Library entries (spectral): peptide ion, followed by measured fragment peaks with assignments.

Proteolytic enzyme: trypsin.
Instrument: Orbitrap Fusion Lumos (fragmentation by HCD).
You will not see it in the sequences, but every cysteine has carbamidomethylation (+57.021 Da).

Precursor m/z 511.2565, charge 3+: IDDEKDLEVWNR
102.0554 45 Imm-E
104.0531 72
120.0821 75
129.1035 474
136.0760 46
147.1133 59
149.0757 86
159.0934 111 Imm-W
175.1206 194 y1
183.1145 111
201.1253 200 a2
229.1206 155 b2
229.6128 53 y3-17^2
231.0632 129 internal DD
240.1363 202 internal EK-18
244.1305 48 internal KD
258.1458 73 internal EK
272.1380 100 y2-17
289.1642 165 y2
292.0814 94
342.2055 60 internal LEV
355.1640 64
360.1057 45 internal DDE
364.2387 81
373.1791 61
389.2436 50
398.2509 139
432.2610 47
458.2139 86 y3-17
470.1935 48
475.2452 726 y3
486.2602 50 internal EKDL
488.2047 105 internal DDEK
518.2846 65
521.7754 56 y8-17^2
530.2878 213 y8^2
545.3452 125
574.3149 673 y4
585.2266 79
585.8012 84 y9-18^2
594.8095 148 y9^2
601.2870 55 b5
603.2304 181
617.3546 137
652.3242 159 y10^2
658.4326 128
685.3470 85 y5-18
698.3086 56 b6-18
700.8323 114 y11-18^2
701.3254 96 y11-17^2
703.3591 488 y5
709.8379 430 y11^2
716.3165 128 b6
730.4429 278
795.4882 66
816.4442 508 y6
829.4031 76 b7
845.3586 59
890.4725 240
913.4636 61 y7-18
914.4515 49 y7-17
931.4720 999 y7
958.4365 77 b8
1059.5614 172 y8
Assignment confidence: very high, 99%

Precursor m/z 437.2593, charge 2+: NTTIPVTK
102.0557 34
110.0723 95
120.0816 32
129.0667 43
129.1033 147 y1-18
130.0868 47 y1-17
136.0771 157
143.0827 105
147.1140 106 y1
158.0934 49
169.1352 78
171.0779 102
175.1206 321
183.1137 42
185.0929 37
187.1455 67
188.1044 145 a2
193.0983 45
197.1309 134
198.0892 30 b2-18
201.1246 64
213.0880 39
215.1186 30
215.1410 469
216.0998 98 b2
229.1203 86
230.1514 75 y2-18
239.0668 36
241.0841 32
243.1360 228
248.1624 304 y2
259.0943 42
269.1258 55
280.1665 38 internal PVT-18
281.1277 39
287.1365 71
298.1783 157 internal PVT
299.1365 52 b3-18
304.1639 81
321.1582 30
347.2309 49 y3
358.1624 39
372.1802 49
386.2083 84
403.2334 221
405.7439 63
426.2738 51 y4-18
444.2853 853 y4
487.7268 35
502.3027 284
517.2771 55
545.2385 50
557.3713 157 y5
613.3318 123
614.3190 32
631.3445 999
636.3328 35
658.4166 112 y6
659.3210 185
724.3564 50
737.3806 78
742.3789 154
760.3880 952
769.4499 40
Assignment confidence: very high, 99%

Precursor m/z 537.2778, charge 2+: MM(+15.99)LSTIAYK
104.0534 34 Imm-M
120.0819 56
129.1034 103 y1-18
130.0877 41 y1-17
136.0771 110 Imm-Y
147.1144 93 y1
160.0436 31
167.0574 21
173.1292 25
175.1207 70
178.0550 139
187.0910 43
198.0603 250
199.1825 425
201.1256 66
210.0276 65
215.0861 37 b2-64
215.1412 57
227.1778 175
233.1331 30
235.1085 21
240.0980 22
243.1352 40
262.0590 70
279.0853 106 b2
284.1647 24
289.1649 139
299.0643 98
299.1408 24
300.0650 109
310.1794 79 y2
312.1808 25
326.0575 21
329.0942 54
331.1443 24
347.1041 29
360.0283 23
371.2045 24
373.2090 36
381.2164 74 y3
388.2329 116
415.0392 24
416.0394 61
439.7530 39
442.1791 24
455.0820 21
494.3029 21 y4
501.3186 90
505.2747 51 precursor-64^2
595.3470 24 y5
632.3462 56
661.3540 86
682.3835 121 y6
700.3681 25
718.3732 521
743.3655 23
760.4020 62
795.4693 216 y7
829.4087 107
847.4179 999
873.4875 36
878.5030 47 y8-64
942.5036 53 y8
960.5103 217
Assignment confidence: high, 90%
Other possibilities: M(+15.99)MLSTIAYK, very low, 5%

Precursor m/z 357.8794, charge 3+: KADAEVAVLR
102.0551 116 Imm-E
120.0810 140
129.1030 430
130.0866 171
136.0764 108
143.1193 374
147.1144 339
155.1190 86
156.1134 107
158.0935 121 y1-17
159.0921 105
169.0981 78
170.0606 99
171.1134 147
175.1205 640 y1
183.1140 163 b2-17
183.1506 75
185.1662 351
186.1251 241
195.1131 88
197.1292 70
200.1405 144 b2
213.1243 116
213.1615 108
214.1200 289
215.1401 116
228.1357 186
231.1249 68
240.1350 119
243.1353 122
244.1668 139
258.1172 85
258.1462 406
263.1395 83
271.1786 285 y2-17
276.1573 284
282.1808 102
286.0110 69
288.0098 110
288.2060 590 y2
296.7169 71
311.1698 72
315.1709 80 b3
315.2050 385
316.1155 82 internal DAE
327.2041 158
386.2069 164 b4
387.2742 671 y3
389.2413 459
426.1993 90
458.3125 999 y4
487.2569 122 a5
488.3126 228
497.2410 87 b5-18
498.2992 71
502.2552 83
503.2662 87
515.2512 265 b5
557.3820 119 y5
568.3006 76
585.3283 233
602.3572 459
614.3199 148 b6
615.3337 114
Assignment confidence: very high, 99%